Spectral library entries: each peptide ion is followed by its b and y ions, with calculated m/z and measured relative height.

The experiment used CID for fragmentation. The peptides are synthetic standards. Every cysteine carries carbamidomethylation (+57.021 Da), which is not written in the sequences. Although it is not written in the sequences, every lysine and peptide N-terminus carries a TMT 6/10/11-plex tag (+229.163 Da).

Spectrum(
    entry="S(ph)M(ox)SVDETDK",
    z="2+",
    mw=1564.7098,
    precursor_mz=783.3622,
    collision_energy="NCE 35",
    mz_values=[376.276, 721.393, 845.331, 1190.449, 836.420, 592.350, 397.169, 1169.556, 1022.520, 491.303, 935.488, 974.374, 730.304, 631.236, 1075.422, 468.248, 544.204, 585.281],
    intensity_values=[100, 91, 49, 39, 37, 24, 18, 18, 15, 13, 11, 10, 9, 4, 3, 2, 2, 2],
    ann=["y1+", "y4+", "b5+", "b8+", "y5+", "y3+", "b1+", "y8+", "y7+", "y2+", "y6+", "b6+", "b4+", "b3+", "b7+", "y6++", "b2+", "y8++"]
)

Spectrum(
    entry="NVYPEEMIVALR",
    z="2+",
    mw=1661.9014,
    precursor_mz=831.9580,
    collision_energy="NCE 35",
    mz_values=[1057.571, 606.345, 443.282, 1220.634, 344.213, 961.483, 1319.703, 702.433, 703.398, 1092.523, 571.393, 458.309, 1205.607, 1304.676, 1375.713, 1488.797, 960.518, 416.241, 359.240, 660.355, 288.203],
    intensity_values=[100, 81, 64, 61, 44, 44, 32, 26, 25, 19, 13, 12, 11, 11, 10, 9, 8, 6, 5, 3, 1],
    ann=["y9+", "b3+", "b2+", "y10+", "b1+", "b6+", "y11+", "y6+", "b4+", "b7+", "y5+", "y4+", "b8+", "b9+", "b10+", "b11+", "y8+", "y7++", "y3+", "y11++", "y2+"]
)

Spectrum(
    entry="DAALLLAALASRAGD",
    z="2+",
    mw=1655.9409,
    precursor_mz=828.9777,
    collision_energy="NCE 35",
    mz_values=[762.459, 713.440, 698.430, 600.355, 944.516, 487.271, 1057.600, 760.395, 897.561, 968.598, 1312.758, 345.197, 689.358, 733.948, 656.883, 1170.684, 416.234, 576.274, 621.364, 1241.721, 505.237, 529.304, 585.846, 1081.682, 1152.719, 1395.852],
    intensity_values=[100, 59, 30, 29, 22, 20, 20, 19, 14, 14, 13, 12, 12, 12, 11, 10, 8, 7, 6, 6, 5, 5, 5, 5, 4, 1],
    ann=["b14++", "b5+", "b12++", "b4+", "y10+", "b3+", "y11+", "y8+", "b7+", "b8+", "y14+", "b1+", "y7+", "b13++", "y14++", "y12+", "b2+", "y6+", "y13++", "y13+", "y5+", "y11++", "y12++", "b9+", "b10+", "b12+"]
)

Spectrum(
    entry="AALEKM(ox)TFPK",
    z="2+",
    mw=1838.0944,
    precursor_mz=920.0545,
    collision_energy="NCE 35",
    mz_values=[473.328, 1366.781, 683.894, 614.371, 620.397, 613.373, 769.954, 971.629, 721.445, 485.328, 1219.712, 1225.738, 372.244, 376.276, 868.480, 1118.664, 734.436, 1538.902, 732.420, 1354.781, 1467.865, 301.207, 610.360, 677.894, 1463.833, 486.318],
    intensity_values=[100, 52, 29, 20, 18, 17, 16, 16, 13, 10, 10, 9, 8, 8, 7, 7, 5, 5, 4, 4, 4, 3, 3, 3, 2, 1],
    ann=["y2+", "b8+", "b8++", "b4+", "y3+", "y6++", "y9++", "b5+", "y4+", "b3+", "b7+", "y6+", "b2+", "y1+", "y5+", "b6+", "y8++", "y9+", "b9++", "y7+", "y8+", "b1+", "b7++", "y7++", "b9+", "b5++"]
)

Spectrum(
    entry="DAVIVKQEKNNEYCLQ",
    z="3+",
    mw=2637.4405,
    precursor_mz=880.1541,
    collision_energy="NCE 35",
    mz_values=[1028.604, 671.411, 1110.136, 850.040, 515.303, 826.340, 345.197, 628.387, 1062.580, 1112.114, 542.860, 907.061, 1006.038, 1147.633, 1297.641, 416.234, 606.889, 727.455, 956.504, 964.083, 1190.151, 1246.693, 1084.713, 1212.772, 1341.814, 1426.683],
    intensity_values=[100, 80, 80, 53, 47, 47, 40, 40, 40, 40, 33, 33, 33, 33, 33, 27, 27, 27, 27, 27, 27, 27, 7, 7, 7, 7],
    ann=["b12++", "b8++", "b13++", "b9++", "b3+", "y6+", "b1+", "b4+", "y13++", "y14++", "b6++", "b10++", "y12++", "y15++", "y8+", "b2+", "b7++", "b5+", "y11++", "b11++", "b14++", "b15++", "b6+", "b7+", "b8+", "y9+"]
)

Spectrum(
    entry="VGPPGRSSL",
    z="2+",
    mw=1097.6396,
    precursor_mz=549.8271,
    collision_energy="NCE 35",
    mz_values=[770.416, 329.239, 397.248, 386.260, 713.394, 484.280, 483.313, 637.387, 440.764, 616.341, 219.134, 231.637, 462.267, 385.711, 519.289, 306.166],
    intensity_values=[100, 43, 41, 39, 33, 27, 13, 12, 11, 6, 3, 3, 3, 2, 2, 1],
    ann=["y8+", "b1+", "b6++", "b2+", "y7+", "b8++", "b3+", "b5+", "b7++", "y6+", "y2+", "y4++", "y4+", "y8++", "y5+", "y3+"]
)

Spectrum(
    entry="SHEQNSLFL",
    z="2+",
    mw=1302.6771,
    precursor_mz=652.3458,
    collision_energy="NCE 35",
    mz_values=[586.799, 513.264, 456.722, 413.206, 1025.521, 279.170, 711.362, 583.304, 825.405, 912.437, 356.185, 454.261],
    intensity_values=[100, 51, 35, 16, 15, 7, 5, 4, 4, 4, 3, 3],
    ann=["b8++", "b7++", "b6++", "b5++", "b7+", "y2+", "b4+", "b3+", "b5+", "b6+", "b4++", "b2+"]
)